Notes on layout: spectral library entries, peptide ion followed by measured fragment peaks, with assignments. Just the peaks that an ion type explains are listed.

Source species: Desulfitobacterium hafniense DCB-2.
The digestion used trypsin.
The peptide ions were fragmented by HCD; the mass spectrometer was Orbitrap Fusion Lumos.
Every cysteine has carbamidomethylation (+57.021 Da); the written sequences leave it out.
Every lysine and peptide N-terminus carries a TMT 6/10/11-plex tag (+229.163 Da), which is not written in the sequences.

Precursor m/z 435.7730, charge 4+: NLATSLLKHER
<peaks>
(110.0725, 8) "imm(H)"
(158.0942, 3) "y1-NH3+"
(161.0939, 2) "internal TS-CO"
(171.0783, 3) "internal TS-H2O"
(173.1304, 6) "internal SL-CO"
(175.1209, 25) "y1+"
(189.0891, 2) "internal TS"
(201.1256, 2) "internal SL"
(221.1163, 3) "y3++"
(230.1728, 40) "cleaved tag"
(267.1118, 5) "internal HE"
(304.1649, 6) "y2+"
(316.2220, 14) "a1+"
(344.2173, 100) "b1+"
(399.7476, 13) "y4++"
(424.1986, 6) "y3-NH3+"
(429.3074, 30) "a2+"
(441.2254, 10) "y3+"
(456.2904, 22) "y5++"
(457.3025, 80) "b2+"
(471.3550, 5) "internal LK"
(495.3300, 2) "internal KH"
(500.3459, 4) "a3+"
(512.8330, 12) "y6++"
(528.3405, 25) "b3+"
(547.8385, 2) "y7-NH3++"
(556.3494, 22) "y7++"
(584.4402, 2) "internal LLK"
(597.8680, 2) "y8-H2O++"
(598.3648, 3) "y8-NH3++"
(606.8734, 19) "y8++"
(611.3784, 6) "b4-H2O+"
(629.3893, 5) "b4+"
(642.3913, 2) "y9++"
(671.4730, 3) "internal SLLK"
(698.4110, 6) "b5-H2O+"
(716.4218, 4) "b5+"
(781.4598, 2) "y4-NH3+"
(870.5387, 2) "precursor++"
</peaks>
Chance of being right: 0.99

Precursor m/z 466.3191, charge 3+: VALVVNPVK
<peaks>
(169.1352, 9) "internal PV-CO"
(197.1304, 2) "internal PV"
(214.1207, 4) "internal VN"
(230.1725, 22) "cleaved tag"
(286.7051, 12) "y3++"
(301.2469, 6) "a1+"
(329.2421, 15) "b1+"
(359.2530, 1) "y1-NH3+"
(372.2848, 3) "a2+"
(376.2798, 51) "y1+"
(400.2801, 44) "b2+"
(475.3492, 29) "y2+"
(485.3702, 10) "a3+"
(513.3652, 100) "b3+"
(554.3922, 2) "y3-H2O+"
(572.4029, 50) "y3+"
(584.4398, 8) "a4+"
(612.4344, 72) "b4+"
(669.4205, 3) "y4-NH3+"
(683.5085, 2) "a5+"
(686.4470, 7) "y4+"
(711.5039, 15) "b5+"
(825.5478, 5) "b6+"
</peaks>
Chance of being right: 0.99

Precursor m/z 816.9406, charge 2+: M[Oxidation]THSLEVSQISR
<peaks>
(110.0722, 3) "imm(H)"
(175.1204, 9) "y1+"
(230.1721, 22) "cleaved tag"
(245.1262, 3) "y2-NH3+"
(375.2375, 3) "y3+"
(377.2079, 4) "b1+"
(414.2579, 6) "b2-CH4SO+"
(472.7433, 4) "b6++"
(503.2980, 3) "y4+"
(551.3190, 3) "b3-CH4SO+"
(590.3298, 4) "y5+"
(638.3512, 3) "b4-CH4SO+"
(689.3993, 11) "y6+"
(751.4357, 4) "b5-CH4SO+"
(784.9393, 100) "precursor-CH4SO++"
(880.4784, 12) "b6-CH4SO+"
(931.5269, 13) "y8+"
(979.5478, 8) "b7-CH4SO+"
(1000.5493, 3) "y9-H2O+"
(1018.5597, 23) "y9+"
(1066.5833, 3) "b8-CH4SO+"
(1137.6118, 3) "y10-H2O+"
(1155.6198, 39) "y10+"
(1194.6384, 4) "b9-CH4SO+"
(1238.6597, 3) "y11-H2O+"
(1256.6674, 20) "y11+"
</peaks>
Chance of being right: 0.99